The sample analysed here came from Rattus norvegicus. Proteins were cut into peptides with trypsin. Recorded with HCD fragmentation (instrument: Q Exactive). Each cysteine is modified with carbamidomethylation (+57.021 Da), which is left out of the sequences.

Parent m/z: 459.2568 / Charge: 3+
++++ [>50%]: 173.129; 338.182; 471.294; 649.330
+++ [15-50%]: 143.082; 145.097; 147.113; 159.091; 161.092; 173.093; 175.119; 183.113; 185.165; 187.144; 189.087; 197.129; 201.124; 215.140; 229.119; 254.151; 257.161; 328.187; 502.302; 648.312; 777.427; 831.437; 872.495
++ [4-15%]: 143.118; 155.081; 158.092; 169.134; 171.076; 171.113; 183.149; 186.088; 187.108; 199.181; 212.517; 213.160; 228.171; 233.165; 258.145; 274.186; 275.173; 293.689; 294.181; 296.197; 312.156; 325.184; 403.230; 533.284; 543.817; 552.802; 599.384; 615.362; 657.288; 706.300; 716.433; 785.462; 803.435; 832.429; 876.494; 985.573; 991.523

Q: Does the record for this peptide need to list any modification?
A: No, nothing to report.

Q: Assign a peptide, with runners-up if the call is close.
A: ATVIDVKPVDYR, high

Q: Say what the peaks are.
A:
175.12  y1
338.18  y2
649.33  y5
777.43  y6
876.49  y7
991.52  y8
552.80  y9^2
173.09  b2
158.09  y1-NH3
155.08  b2-H2O
254.15  b3-H2O
145.10  a2
312.16  int(PVD)
328.19  int(VID)
Probably co-isolated: STVTLSWKPVQK, 3+, precursor 458.60. Ions: y1 147.11, b2 189.09, y2 275.17, y4 471.29, y5 599.38, y6 785.46, y7 872.50